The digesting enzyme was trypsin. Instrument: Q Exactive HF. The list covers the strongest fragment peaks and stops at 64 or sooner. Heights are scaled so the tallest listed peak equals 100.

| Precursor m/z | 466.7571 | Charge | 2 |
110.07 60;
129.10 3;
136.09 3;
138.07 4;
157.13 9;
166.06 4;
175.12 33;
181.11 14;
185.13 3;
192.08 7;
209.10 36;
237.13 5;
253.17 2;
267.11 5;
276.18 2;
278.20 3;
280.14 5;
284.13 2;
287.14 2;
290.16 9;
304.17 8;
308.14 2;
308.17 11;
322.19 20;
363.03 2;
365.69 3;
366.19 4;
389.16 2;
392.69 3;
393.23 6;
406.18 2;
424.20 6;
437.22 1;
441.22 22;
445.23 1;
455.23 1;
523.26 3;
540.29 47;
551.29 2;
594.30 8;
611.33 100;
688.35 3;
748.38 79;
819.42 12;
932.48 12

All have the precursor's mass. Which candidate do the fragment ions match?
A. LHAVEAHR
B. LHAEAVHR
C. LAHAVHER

C; LAHAVHER. Ion types: b and y; matched: 4 for A, 4 for B and 9 for C.

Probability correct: 0.99
Labelled peaks:
m/z 611.33: y5
m/z 748.38: y6
m/z 110.07: imm H
m/z 540.29: y4
m/z 209.10: internal AH
m/z 175.12: y1
m/z 441.22: y3
m/z 322.19: b3
m/z 181.11: internal AH-CO
m/z 819.42: y7
m/z 308.17: internal HAV
m/z 157.13: a2
m/z 304.17: b3-H2O
m/z 594.30: y5-NH3
m/z 424.20: y3-NH3
m/z 393.23: b4
m/z 280.14: internal AHA
m/z 267.11: internal HE
m/z 237.13: internal VH
m/z 366.19: y6-NH3^2
m/z 523.26: y4-NH3
m/z 365.69: y6-H2O^2
m/z 185.13: b2
m/z 287.14: y2-NH3
m/z 437.22: internal AVHE
m/z 445.23: internal HAVH